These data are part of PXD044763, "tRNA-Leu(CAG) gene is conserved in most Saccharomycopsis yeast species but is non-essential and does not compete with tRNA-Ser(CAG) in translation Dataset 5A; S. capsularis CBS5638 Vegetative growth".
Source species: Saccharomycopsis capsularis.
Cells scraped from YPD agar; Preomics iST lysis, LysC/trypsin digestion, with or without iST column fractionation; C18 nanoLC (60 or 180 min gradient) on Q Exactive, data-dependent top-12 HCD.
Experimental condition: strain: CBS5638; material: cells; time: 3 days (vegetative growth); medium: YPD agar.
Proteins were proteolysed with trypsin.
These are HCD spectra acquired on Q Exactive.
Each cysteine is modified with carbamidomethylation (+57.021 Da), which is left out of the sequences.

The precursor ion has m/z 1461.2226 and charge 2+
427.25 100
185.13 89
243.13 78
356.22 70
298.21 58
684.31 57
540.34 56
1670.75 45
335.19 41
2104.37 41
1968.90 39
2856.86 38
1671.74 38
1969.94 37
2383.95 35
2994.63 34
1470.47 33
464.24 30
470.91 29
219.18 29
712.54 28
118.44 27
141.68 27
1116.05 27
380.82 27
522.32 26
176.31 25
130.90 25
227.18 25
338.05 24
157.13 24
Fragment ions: b4 = 427.25, b2 = 185.13, internal LE = 243.13, internal LLE = 356.22, b3 = 298.21, y6 = 684.31, b5 = 540.34, y15 = 1670.75, y3 = 335.19, y4 = 464.24, b5-H2O = 522.32, internal LL = 227.18, a2 = 157.13
Putative IDs: {"ALLELLDDAPVTPGETRPAYDGYETSK": "fairly confident, 90%"}
PTMs: none
Molecular formula: C129H201N31O46
Theoretical neutral mass: 2920.4342 Da
Intensity explained: 55%
Bond coverage: 8 of 26
Order taken from the database: A1-L2, L6-T12, P13-D21, G22-Y23, T25-K27